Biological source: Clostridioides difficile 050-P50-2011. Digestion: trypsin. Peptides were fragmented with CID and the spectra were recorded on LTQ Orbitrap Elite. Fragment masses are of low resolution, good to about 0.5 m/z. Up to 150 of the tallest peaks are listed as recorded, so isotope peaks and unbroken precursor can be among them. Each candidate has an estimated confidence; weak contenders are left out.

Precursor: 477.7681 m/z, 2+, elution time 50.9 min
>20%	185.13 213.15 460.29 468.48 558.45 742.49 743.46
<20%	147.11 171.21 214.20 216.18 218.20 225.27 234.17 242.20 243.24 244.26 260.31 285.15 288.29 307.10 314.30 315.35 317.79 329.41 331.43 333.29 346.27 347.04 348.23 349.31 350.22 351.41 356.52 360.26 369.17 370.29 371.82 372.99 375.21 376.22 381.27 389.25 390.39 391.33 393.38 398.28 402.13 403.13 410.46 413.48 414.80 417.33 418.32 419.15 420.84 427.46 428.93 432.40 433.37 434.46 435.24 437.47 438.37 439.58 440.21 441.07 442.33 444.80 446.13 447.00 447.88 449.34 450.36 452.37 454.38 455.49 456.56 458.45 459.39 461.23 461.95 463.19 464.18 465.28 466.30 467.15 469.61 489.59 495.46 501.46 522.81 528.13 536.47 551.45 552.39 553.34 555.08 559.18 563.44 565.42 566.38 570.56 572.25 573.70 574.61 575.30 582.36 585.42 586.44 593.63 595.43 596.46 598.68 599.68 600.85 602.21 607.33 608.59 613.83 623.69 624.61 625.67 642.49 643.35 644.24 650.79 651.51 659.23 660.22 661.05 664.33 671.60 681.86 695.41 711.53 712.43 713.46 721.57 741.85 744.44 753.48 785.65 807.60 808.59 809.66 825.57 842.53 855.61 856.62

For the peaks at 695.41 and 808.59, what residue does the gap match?
gap=113.18; residue=leucine or isoleucine (L/I); residue mass=113.08

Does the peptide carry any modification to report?
Negative.

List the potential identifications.
VIFYGDIK - almost certain, 99%

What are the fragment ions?
260.31 y2, 432.40 y4, 595.43 y5, 742.49 y6, 855.61 y7, 213.15 b2, 360.26 b3, 695.41 b6, 808.59 b7, 185.13 a2, 596.46 y5 13C, 743.46 y6 13C, 809.66 b7 13C, 856.62 y7 13C

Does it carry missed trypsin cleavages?
No site was missed.